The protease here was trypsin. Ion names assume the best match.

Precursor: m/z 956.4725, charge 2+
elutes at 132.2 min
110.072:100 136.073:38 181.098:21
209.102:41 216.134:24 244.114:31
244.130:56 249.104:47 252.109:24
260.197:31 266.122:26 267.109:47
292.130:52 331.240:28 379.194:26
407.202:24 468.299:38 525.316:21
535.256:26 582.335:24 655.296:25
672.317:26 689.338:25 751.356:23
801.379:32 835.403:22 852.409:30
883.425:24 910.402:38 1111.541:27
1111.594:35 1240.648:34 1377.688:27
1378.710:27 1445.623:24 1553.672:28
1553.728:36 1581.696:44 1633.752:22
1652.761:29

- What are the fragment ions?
  260.197 (y_2 +IK) | 331.240 (y_3 +A) | 468.299 (y_4 +H) | 525.316 (y_5 +G) | 582.335 (y_6 +G) | 1111.594 (y_11) | 1240.648 (y_12 +E) | 1377.688 (y_13 +H) | 689.338 (y_13^2+) | 244.130 (b_3 +SGV) | 407.202 (b_4 +Y) | 535.256 (b_5 +Q) | 672.317 (b_6 +H) | 801.379 (b_7 +E) | 1581.696 (b_15) | 1652.761 (b_16 +A) | 883.425 (b_17^2+ +I) | 655.296 (b_6-NH3) | 216.134 (a_3) | 1553.728 (a_15) | 209.102 (internal HA) | 249.104 (internal HE-H2O) | 252.109 (internal GGH) | 267.109 (internal HE) | 292.130 (internal YQ) | 110.072 (imm H) | 136.073 (imm Y) | 1378.710 (y_13 M+1)

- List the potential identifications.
  SGVYQHETGEELGGHAIK
Confidence: high

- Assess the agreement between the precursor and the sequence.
  Calc. m/z 956.4634, error +9.5 ppm.